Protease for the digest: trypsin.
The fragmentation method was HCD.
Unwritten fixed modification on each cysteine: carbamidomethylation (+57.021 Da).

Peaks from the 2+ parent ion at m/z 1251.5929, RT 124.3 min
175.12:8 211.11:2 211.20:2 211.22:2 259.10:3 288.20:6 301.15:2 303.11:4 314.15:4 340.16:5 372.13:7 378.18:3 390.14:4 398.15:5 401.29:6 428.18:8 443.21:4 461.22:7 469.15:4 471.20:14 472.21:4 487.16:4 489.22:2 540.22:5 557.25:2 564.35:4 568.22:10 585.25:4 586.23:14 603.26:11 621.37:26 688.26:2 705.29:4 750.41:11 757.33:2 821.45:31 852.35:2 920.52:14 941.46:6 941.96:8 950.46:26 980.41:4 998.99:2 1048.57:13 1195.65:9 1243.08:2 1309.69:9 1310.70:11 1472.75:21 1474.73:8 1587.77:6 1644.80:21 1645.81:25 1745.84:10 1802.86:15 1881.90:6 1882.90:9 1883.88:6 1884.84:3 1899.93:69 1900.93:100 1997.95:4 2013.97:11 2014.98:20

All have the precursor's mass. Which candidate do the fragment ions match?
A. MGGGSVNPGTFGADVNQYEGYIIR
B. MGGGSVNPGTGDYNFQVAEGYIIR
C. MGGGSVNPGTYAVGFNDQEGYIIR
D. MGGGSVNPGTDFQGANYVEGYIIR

B, i.e. MGGGSVNPGTGDYNFQVAEGYIIR.

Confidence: confident, 99%
Assigned peaks: 175.12 -> y1; 259.10 -> internal-GGGS; 288.20 -> y2; 301.15 -> internal-SVN; 303.11 -> b4; 372.13 -> b5-H2O; 390.14 -> b5; 401.29 -> y3; 428.18 -> internal-PGTGD; 461.22 -> a6; 471.20 -> b6-H2O; 489.22 -> b6; 564.35 -> y4; 585.25 -> b7-H2O; 586.23 -> b7-NH3; 603.26 -> b7; 621.37 -> y5; 750.41 -> y6; 757.33 -> b9; 821.45 -> y7; 920.52 -> y8; 941.46 -> y17-H2O 2+; 941.96 -> y17-H2O 2+ iso1; 950.46 -> y17 2+; 1048.57 -> y9; 1195.65 -> y10; 1243.08 -> prec-NH3 2+; 1309.69 -> y11; 1310.70 -> y11 iso1; 1472.75 -> y12; 1587.77 -> y13; 1644.80 -> y14; 1645.81 -> y14 iso1; 1745.84 -> y15; 1802.86 -> y16; 1881.90 -> y17-H2O; 1882.90 -> y17-NH3; 1899.93 -> y17; 1900.93 -> y17 iso1; 2013.97 -> y18; 2014.98 -> y18 iso1